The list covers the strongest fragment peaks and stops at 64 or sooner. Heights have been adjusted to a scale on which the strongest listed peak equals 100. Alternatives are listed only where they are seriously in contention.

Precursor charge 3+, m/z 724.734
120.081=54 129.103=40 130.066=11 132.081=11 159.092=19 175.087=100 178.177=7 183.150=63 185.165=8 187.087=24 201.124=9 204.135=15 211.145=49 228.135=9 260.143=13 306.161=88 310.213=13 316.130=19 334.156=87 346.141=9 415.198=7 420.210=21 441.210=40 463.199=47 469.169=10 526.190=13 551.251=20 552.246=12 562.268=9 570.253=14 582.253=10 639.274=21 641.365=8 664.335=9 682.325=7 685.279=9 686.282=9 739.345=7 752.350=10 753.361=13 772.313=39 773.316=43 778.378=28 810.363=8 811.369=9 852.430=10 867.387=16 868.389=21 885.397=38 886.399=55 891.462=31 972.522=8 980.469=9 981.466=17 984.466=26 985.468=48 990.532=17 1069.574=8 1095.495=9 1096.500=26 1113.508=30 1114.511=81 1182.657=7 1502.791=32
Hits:
1. PLVTMKPGSGTLVINIMSEGK: very high
Modifications: none; Formula: C95H166N24O29S2; Explained intensity: 24%; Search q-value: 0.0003; Protein match: Neuronal cell adhesion molecule (Nrcam, Q810U4); Residues: 87-107; Neutral mass: 2171.180 Da; Peptide ends: one end was not made by the enzyme
Fragment ions: 204.14 (y2+); 420.21 (y4+); 551.25 (y5+); 664.34 (y6+); 778.38 (y7+); 891.46 (y8+); 990.53 (y9+); 1502.79 (y15+); 211.15 (b2+); 310.21 (b3+); 1069.57 (b11+); 1182.66 (b12+); 641.37 (b13++); 129.10 (y1-H2O+); 972.52 (y9-H2O+); 183.15 (a2+)

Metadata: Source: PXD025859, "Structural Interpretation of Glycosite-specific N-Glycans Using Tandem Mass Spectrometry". Proteins reduced (DTT), alkylated (iodoacetamide), trypsin digested twice, desalted on C18/HLB; intact glycopeptides enriched by Oasis MAX and/or ZIC-HILIC in different orders; some treated with exoglycosidases; LC-MS/MS on Orbitrap Fusion Lumos with stepped collision energy. The sample: organism: Mus musculus; material: brain; treatment: sialidase. Digestion enzyme: trypsin. Instrument and fragmentation method: Orbitrap Fusion Lumos, HCD.